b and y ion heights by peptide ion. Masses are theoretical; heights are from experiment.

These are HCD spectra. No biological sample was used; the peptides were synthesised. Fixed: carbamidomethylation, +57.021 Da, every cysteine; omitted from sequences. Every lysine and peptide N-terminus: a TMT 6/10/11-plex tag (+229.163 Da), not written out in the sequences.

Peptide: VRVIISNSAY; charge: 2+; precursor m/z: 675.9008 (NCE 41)
182.0812 70 y1
253.1183 17 y2
329.2386 12 b1
340.1503 2 y3
405.7918 17 b5 2+
449.3078 38 b6 2+
485.3397 17 b2
506.3293 100 b7 2+
549.8453 45 b8 2+
584.4081 10 b3
585.3638 8 b9 2+
697.4922 23 b4
810.5763 15 b5
897.6083 23 b6
1011.6512 34 b7
1022.5629 2 y9
1098.6832 10 b8
1169.7203 2 b9

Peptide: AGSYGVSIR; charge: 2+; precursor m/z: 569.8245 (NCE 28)
175.1190 100 y1
288.2030 9 y2
301.2073 30 b1
375.2350 5 y3
445.2608 7 b3
531.3250 7 y5
608.3242 10 b4
665.3456 19 b5
764.4140 29 b6
781.4203 3 y7
838.4418 18 y8
851.4460 30 b7
964.5301 16 b8

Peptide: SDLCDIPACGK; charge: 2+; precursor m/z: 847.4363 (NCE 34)
317.2022 8 b1
376.2757 8 y1
381.2125 1 y5 2+
432.2292 41 b2
433.2972 13 y2
545.3132 10 b3
593.3278 13 y3
664.3650 5 y4
705.3439 7 b4
761.4177 89 y5
820.3708 100 b5
874.5018 30 y6
933.4549 28 b6
989.5287 5 y7
1030.5077 2 b7
1101.5448 3 b8
1149.5593 4 y8
1261.5754 1 b9
1262.6434 6 y9
1377.6704 2 y10

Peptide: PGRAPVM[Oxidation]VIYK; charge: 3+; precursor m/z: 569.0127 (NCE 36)
270.1732 2 y2 2+
270.6764 14 b3 2+
306.1950 6 b4 2+
326.7152 2 y3 2+
327.2230 1 b1
354.7213 3 b5 2+
376.2757 43 y1
404.2556 9 b6 2+
477.7733 20 b7 2+
527.3074 13 b8 2+
539.3391 100 y2
540.3455 24 b3
583.8495 13 b9 2+
611.3827 1 b4
652.4232 55 y3
661.3968 2 y9 2+
665.3812 5 b10 2+
689.9075 2 y10 2+
751.4915 24 y4
807.5038 7 b6
898.5269 3 y5
954.5392 2 b7
1053.6077 3 b8
1094.6481 3 y7
1165.6852 1 y8
1166.6918 3 b9

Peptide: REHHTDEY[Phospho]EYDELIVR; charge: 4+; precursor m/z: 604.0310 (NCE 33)
175.1190 25 y1
194.1394 2 y3 2+
250.6814 3 y4 2+
274.1874 32 y2
326.6901 2 b3 2+
335.8403 2 b6 3+
378.8545 5 b7 3+
386.2713 2 b1
387.2714 62 y3
395.2195 8 b4 2+
445.7433 4 b5 2+
459.8644 31 b8 3+
500.3555 48 y4
502.8786 26 b9 3+
567.7781 41 b7 2+
595.5753 15 b11 3+
629.3981 43 y5
652.3728 3 b3
689.2930 37 b8 2+
744.4250 40 y6
753.8143 100 b9 2+
789.4318 4 b4
835.3459 11 b10 2+
892.8594 26 b11 2+
907.4883 11 y7
957.3807 18 b12 2+
1005.5063 4 b6
1014.4227 3 y15 2+
1036.5310 2 y8

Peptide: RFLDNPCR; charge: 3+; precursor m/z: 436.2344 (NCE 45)
175.1190 100 y1
193.6393 66 b1 2+
216.6048 8 y3 2+
267.1735 15 b2 2+
323.7155 8 b3 2+
335.1496 33 y2
381.2290 75 b4 2+
386.2713 12 b1
432.2024 46 y3
438.2505 17 b5 2+
533.3397 6 b2
546.2453 27 y4
646.4238 4 b3
661.2722 5 y5
761.4507 6 b4
774.3563 3 y6
875.4937 2 b5
921.4247 1 y7

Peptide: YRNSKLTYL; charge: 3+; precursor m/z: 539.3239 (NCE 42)
132.1019 48 y1
275.1710 74 b2 2+
295.1652 100 y2
332.1924 30 b3 2+
375.7084 15 b4 2+
393.2336 48 b1
396.2129 7 y3
509.2970 7 y4
534.3185 15 y7 2+
549.3347 22 b2
554.3374 30 b5 2+
610.8794 19 b6 2+
612.3691 11 y8 2+
661.4033 22 b7 2+
663.3776 7 b3
750.4096 44 b4
866.5549 7 y5
953.5869 7 y6
1067.6299 11 y7

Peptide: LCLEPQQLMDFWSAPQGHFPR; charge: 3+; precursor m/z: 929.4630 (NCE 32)
175.1190 4 y1
272.1717 11 y2
343.2543 7 b1
419.2401 6 y3
419.7196 10 y7 2+
455.2381 7 y8 2+
498.7541 2 y9 2+
503.2849 5 b2
556.2991 4 y4
591.7938 3 y10 2+
613.3205 7 y5
616.3690 9 b3
665.3280 3 y11 2+
741.3791 2 y6
745.4116 100 b4
838.4318 47 y7
842.4644 5 b5
909.4689 20 y8
970.5229 26 b6
996.5010 44 y9
1098.5815 20 b7
1182.5803 25 y10
1184.5745 5 b18 2+
1211.6655 9 b8
1329.6487 12 y11
1342.7061 3 b9
1444.6757 14 y12
1457.7330 10 b10
1575.7162 9 y13
1604.8014 4 b11

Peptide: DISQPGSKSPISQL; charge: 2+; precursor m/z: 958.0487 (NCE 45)
345.1971 100 b1
347.1925 2 y3
458.2812 24 b2
545.3132 25 b3
557.3293 2 y5
636.3716 6 b8 2+
673.3718 20 b4
679.8876 5 b9 2+
770.4246 2 b5
827.4460 3 b6
828.4720 1 b12 2+
914.4781 2 b7
1242.7255 2 y10

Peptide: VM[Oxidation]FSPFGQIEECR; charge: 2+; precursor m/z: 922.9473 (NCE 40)
175.1190 52 y1
329.2386 100 b1
335.1496 76 y2
464.1922 41 y3
476.2740 17 b2
593.2348 12 y4
623.3424 9 b3
706.3188 12 y5
710.3745 18 b4
1038.4673 7 y8
1135.5200 58 y9
1222.5521 21 y10
1369.6205 15 y11

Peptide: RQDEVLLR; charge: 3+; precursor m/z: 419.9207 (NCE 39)
175.1190 62 y1
193.6393 12 b1 2+
201.1472 1 y3 2+
257.6686 7 b2 2+
288.2030 21 y2
315.1821 100 b3 2+
379.7034 61 b4 2+
386.2713 10 b1
401.2871 47 y3
429.2375 39 b5 2+
485.7796 26 b6 2+
500.3555 25 y4
514.3299 1 b2
542.3217 6 b7 2+
629.3981 21 y5
744.4250 5 y6
758.3994 5 b4
857.4678 5 b5
872.4836 3 y7
970.5519 2 b6

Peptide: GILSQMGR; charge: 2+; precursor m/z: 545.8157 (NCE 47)
175.1190 97 y1
232.1404 15 y2
287.1917 64 b1
363.1809 13 y3
400.2757 100 b2
491.2395 8 y4
513.3598 76 b3
578.2715 22 y5
600.3918 49 b4
691.3556 18 y6
728.4504 32 b5
804.4396 7 y7